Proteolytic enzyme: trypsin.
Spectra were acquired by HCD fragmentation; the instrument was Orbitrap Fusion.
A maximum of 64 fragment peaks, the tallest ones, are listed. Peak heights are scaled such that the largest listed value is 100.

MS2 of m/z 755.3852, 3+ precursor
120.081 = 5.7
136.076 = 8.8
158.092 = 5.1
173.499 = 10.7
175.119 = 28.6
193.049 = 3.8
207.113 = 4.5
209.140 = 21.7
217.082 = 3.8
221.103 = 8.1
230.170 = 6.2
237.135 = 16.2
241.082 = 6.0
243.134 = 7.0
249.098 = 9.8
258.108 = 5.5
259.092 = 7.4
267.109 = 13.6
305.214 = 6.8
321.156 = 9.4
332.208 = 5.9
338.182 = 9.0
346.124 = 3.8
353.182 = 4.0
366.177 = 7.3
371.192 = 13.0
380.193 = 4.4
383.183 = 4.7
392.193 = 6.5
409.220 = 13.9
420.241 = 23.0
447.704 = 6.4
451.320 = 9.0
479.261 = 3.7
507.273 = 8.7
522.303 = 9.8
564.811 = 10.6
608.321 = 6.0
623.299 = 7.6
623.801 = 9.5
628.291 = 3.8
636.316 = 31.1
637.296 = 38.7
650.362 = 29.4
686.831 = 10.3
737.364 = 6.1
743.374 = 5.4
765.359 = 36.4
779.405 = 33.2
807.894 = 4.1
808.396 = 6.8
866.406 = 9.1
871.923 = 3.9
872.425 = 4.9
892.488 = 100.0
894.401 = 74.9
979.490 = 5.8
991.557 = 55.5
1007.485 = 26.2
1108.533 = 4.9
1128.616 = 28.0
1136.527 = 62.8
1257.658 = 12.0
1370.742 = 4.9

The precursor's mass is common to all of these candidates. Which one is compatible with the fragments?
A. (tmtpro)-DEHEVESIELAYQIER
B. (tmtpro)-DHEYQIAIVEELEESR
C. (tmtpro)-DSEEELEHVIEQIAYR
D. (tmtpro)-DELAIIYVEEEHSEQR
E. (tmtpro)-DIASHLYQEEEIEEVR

Chosen: C ((tmtpro)-DSEEELEHVIEQIAYR).

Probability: 99%
Assigned peaks: 175.119 y1, 338.182 y2, 409.220 y3, 522.303 y4, 650.362 y5, 779.405 y6, 892.488 y7, 991.557 y8, 1128.616 y9, 564.811 y9^2+, 1257.658 y10, 1370.742 y11, 420.241 b1, 507.273 b2, 636.316 b3, 765.359 b4, 894.401 b5, 1007.485 b6, 1136.527 b7, 637.296 b8^2+, 686.831 b9^2+, 743.374 b10^2+, 807.894 b11^2+, 871.923 b12^2+, 158.092 y1-NH3, 321.156 y2-NH3, 392.193 y3-NH3, 628.291 b8-H2O^2+, 608.321 a3, 737.364 a4, 866.406 a5, 979.490 a6, 1108.533 a7, 209.140 int HV-CO, 217.082 int SE, 237.135 int HV, 241.082 int EE-H2O, 243.134 int EL, 249.098 int EH-H2O, 258.108 int EQ, 259.092 int EE, 267.109 int EH, 346.124 int SEE, 353.182 int IEQ-H2O, 366.177 int EHV, 371.192 int IEQ, 380.193 int LEH, 479.261 int LEHV, 136.076 immonium Y, 305.214 intact tag, 808.396 b11^2+ M+1, 872.425 b12^2+ M+1